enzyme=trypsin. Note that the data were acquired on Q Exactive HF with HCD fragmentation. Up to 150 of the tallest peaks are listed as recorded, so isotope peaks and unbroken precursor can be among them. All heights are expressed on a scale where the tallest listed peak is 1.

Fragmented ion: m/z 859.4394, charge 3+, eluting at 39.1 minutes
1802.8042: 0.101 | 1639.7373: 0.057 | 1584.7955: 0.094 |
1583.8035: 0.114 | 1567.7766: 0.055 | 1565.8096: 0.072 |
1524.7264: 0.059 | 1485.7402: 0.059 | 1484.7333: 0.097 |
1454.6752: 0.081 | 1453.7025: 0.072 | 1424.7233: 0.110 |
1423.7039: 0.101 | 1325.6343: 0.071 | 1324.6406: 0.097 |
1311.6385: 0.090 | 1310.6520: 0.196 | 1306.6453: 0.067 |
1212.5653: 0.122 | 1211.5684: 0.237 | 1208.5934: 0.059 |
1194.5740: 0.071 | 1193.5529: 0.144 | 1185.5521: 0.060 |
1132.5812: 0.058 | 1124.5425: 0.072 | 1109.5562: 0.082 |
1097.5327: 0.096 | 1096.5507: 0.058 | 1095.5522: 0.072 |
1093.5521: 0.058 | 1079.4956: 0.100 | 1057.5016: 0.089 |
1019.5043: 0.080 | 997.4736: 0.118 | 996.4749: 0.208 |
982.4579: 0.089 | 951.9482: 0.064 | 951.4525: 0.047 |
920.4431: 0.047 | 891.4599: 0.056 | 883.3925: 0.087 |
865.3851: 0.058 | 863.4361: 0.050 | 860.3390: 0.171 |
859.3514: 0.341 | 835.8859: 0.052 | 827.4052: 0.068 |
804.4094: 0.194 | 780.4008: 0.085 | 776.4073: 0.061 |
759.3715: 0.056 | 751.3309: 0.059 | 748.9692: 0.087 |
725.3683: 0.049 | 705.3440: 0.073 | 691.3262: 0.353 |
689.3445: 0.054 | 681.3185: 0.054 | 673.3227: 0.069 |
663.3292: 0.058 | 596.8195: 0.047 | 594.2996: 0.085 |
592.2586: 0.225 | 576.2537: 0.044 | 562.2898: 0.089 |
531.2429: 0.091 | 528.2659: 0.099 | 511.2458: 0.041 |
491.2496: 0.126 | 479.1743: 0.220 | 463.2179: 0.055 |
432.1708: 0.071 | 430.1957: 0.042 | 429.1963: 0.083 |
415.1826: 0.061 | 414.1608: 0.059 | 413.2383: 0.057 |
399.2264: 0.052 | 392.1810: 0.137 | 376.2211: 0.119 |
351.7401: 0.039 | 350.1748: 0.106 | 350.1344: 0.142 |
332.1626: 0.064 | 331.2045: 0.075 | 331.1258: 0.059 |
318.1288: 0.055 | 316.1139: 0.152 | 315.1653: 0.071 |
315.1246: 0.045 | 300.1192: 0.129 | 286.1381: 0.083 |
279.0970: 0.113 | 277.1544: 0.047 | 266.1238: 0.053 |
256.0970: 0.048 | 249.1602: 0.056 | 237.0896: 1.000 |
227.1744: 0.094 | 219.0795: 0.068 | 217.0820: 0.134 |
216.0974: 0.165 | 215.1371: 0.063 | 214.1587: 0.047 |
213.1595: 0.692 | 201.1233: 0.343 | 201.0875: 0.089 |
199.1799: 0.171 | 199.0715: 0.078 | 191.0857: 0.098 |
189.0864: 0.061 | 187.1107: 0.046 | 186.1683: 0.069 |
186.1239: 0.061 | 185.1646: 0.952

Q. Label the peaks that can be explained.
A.
mz,ion
237.09,y2 +SM
350.17,y3 +L
213.16,b2 +VL
376.22,b3 +Y
491.25,b4 +D
562.29,b5 +A
691.33,b6 +E
804.41,b7 +I
891.46,b8 +S
1019.50,b9 +Q
1132.58,b10 +I
1484.73,b13 +HQS
1583.80,b14 +V
1057.50,b19 2+
219.08,y2-H2O
332.16,y3-H2O
673.32,b6-H2O
1565.81,b14-H2O
185.16,a2
663.33,a6
300.12,TDT-H2O internal
315.17,QSV internal
316.11,DAE internal
318.13,TDT internal
331.13,DTN internal
350.13,YDA internal
392.18,LYD internal
429.20,DAEI internal
430.20,DTNV internal
432.17,TDTN internal
463.22,LYDA internal
479.17,YDAE internal
186.17,a2 iso1
1485.74,b13 iso1
1584.80,b14 iso1

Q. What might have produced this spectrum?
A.
#1 VLYDAEISQIHQSVTDTNVILSM	0.99

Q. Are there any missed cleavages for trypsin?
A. Count: 0.

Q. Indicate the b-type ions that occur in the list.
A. b2, b3, b4, b5, b6, b7, b8, b9, b10, b13, b14 and b19.